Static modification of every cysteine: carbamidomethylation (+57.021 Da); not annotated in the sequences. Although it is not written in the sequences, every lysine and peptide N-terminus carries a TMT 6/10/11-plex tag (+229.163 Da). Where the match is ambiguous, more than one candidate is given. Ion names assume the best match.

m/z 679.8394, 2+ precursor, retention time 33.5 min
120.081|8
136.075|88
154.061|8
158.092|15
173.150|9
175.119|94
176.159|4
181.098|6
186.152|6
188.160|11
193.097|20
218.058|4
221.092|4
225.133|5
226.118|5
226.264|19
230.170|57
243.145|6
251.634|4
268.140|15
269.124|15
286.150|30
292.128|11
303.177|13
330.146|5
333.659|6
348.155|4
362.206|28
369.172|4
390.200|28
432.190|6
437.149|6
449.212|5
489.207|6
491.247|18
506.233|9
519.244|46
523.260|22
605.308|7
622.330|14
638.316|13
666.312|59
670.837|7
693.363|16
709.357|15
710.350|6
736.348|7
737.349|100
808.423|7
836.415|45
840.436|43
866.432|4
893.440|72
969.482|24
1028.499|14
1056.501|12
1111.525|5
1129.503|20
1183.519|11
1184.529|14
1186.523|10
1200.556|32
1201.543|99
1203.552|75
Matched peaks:
  175.119 y1 +R
  303.177 y2 +Q
  523.260 y4 +GY
  622.330 y5 +V
  693.363 y6 +A
  840.436 y7 +F
  969.482 y8 +E
  390.200 b1 +C
  519.244 b2 +E
  666.312 b3 +F
  737.349 b4 +A
  836.415 b5 +V
  893.440 b6 +G
  1056.501 b7 +Y
  158.092 y1-NH3
  286.150 y2-NH3
  449.212 y3-NH3
  506.233 y4-NH3
  605.308 y5-NH3
  362.206 a1
  491.247 a2
  638.316 a3
  709.357 a4
  808.423 a5
  1028.499 a7
  670.837 precursor-H2O^2
  193.097 internal GY-CO
  221.092 internal GY
  292.128 internal YQ
  330.146 internal EFA-H2O
  348.155 internal EFA
  120.081 imm. F
  136.075 imm. Y
  230.170 tag ion
Possible peptides:
#1 CEFAVGYQR | 99%
PTMs: only the fixed ones; Error: -0.7 ppm; Explained intensity: 69%; Backbone bonds with an ion: 8 of 8; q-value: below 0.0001; Neutral mass: 1357.664 Da

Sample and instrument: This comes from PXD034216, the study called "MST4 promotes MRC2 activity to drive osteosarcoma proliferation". The sample was taken from Homo sapiens. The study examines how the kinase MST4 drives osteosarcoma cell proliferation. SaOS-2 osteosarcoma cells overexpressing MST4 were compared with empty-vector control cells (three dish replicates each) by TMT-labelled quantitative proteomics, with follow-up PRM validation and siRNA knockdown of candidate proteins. Conditions of this sample: strain: SaOS-2; material: osteosarcoma cells; tmt mix: MST4 overexpression and empty vector control, three replicates each. enzyme=trypsin. Peptides were fragmented with HCD and the spectra were recorded on Orbitrap Fusion.